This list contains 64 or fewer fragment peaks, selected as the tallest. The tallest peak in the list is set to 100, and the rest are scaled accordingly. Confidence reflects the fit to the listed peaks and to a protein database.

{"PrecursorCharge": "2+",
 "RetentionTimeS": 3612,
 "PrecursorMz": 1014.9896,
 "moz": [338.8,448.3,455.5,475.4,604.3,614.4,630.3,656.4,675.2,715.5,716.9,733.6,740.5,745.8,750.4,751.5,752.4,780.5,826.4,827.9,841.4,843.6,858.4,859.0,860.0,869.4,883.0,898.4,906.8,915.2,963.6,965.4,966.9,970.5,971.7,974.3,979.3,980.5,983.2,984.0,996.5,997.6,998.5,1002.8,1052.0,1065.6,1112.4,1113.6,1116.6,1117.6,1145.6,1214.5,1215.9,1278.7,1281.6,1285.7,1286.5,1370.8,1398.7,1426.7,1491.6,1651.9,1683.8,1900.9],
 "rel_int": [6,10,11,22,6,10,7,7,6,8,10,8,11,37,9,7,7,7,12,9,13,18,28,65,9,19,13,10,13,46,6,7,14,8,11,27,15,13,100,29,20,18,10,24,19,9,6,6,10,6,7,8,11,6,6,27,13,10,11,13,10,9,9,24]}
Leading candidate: AELPEGM[Oxidation]AVHQVFEEQAK, probability 0.99
Theoretical neutral mass: 2027.9622 Da; Precursor mass error: +1.2 ppm; Share of listed intensity explained: 23%; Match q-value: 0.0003; Protein: Surfactin synthase subunit 2 (srfAB, Q04747); Position in protein: 459-476; Protein's organism: Bacillus subtilis; Precursor neutral mass: 2027.965 Da; Stretches of unproven order: A1-E2, P4-E5, V9-V12, Q16-K18
Fragment assignments:
  475.4 y4
  604.3 y5
  1214.5 y10
  1285.7 y11
  716.9 y12++
  745.8 y13++
  858.4 y15++
  915.2 y16++
  1278.7 b12
  1683.8 b15
  970.5 y17-H2O++
  1286.5 y11 isotope

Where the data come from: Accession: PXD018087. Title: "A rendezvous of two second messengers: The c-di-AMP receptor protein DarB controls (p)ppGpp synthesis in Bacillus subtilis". Species: Bacillus subtilis subsp. subtilis str. 168. Experimental condition: strain: 168; material: affinity pull-down eluate; extract: SDS-PAGE gel band, in-gel trypsin digest. Proteins were cut into peptides with trypsin. Tandem mass spectra were obtained by CID. The fragment scans are low resolution (about ±0.5 m/z).